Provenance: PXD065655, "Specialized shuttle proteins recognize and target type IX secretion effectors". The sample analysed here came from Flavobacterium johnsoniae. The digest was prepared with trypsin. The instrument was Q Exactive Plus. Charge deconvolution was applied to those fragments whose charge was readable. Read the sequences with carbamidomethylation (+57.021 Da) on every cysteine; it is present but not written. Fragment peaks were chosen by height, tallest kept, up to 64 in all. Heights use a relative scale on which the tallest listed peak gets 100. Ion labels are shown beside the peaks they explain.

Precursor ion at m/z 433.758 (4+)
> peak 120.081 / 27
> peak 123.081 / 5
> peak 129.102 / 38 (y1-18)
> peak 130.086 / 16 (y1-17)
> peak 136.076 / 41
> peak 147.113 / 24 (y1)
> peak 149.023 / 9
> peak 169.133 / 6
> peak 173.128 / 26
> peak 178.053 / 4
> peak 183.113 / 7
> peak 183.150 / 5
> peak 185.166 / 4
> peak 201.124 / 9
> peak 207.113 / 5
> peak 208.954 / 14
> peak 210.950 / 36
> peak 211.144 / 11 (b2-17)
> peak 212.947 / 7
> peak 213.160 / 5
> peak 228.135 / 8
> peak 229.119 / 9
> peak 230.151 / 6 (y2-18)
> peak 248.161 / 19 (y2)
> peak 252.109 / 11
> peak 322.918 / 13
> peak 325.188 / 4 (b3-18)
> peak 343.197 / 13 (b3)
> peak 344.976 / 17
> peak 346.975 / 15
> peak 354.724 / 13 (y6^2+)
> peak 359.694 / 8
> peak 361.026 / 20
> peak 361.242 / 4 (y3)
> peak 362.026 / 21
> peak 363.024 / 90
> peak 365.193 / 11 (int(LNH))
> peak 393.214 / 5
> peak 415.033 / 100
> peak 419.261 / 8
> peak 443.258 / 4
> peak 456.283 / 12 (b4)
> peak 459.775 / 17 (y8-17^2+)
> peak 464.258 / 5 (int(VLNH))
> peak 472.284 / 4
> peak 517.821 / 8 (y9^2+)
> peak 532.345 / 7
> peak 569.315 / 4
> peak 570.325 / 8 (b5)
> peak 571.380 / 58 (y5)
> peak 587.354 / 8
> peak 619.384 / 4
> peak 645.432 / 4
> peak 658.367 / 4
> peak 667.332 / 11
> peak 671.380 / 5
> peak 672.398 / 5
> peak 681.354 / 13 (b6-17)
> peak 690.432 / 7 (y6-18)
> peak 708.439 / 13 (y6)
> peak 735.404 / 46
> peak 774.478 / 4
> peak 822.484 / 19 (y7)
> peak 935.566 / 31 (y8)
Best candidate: KVDINQVLNHPIITK
Posterior probability: 0.99
Competing matches: -
Mods: none
Chemical formula: C78H134N22O22
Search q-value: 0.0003
Protein: DUF4836 family protein (SAMN05444388_108131, A0A1M5RH16)
Species: Flavobacterium johnsoniae
Order taken from the database: K1-D3, P11-I12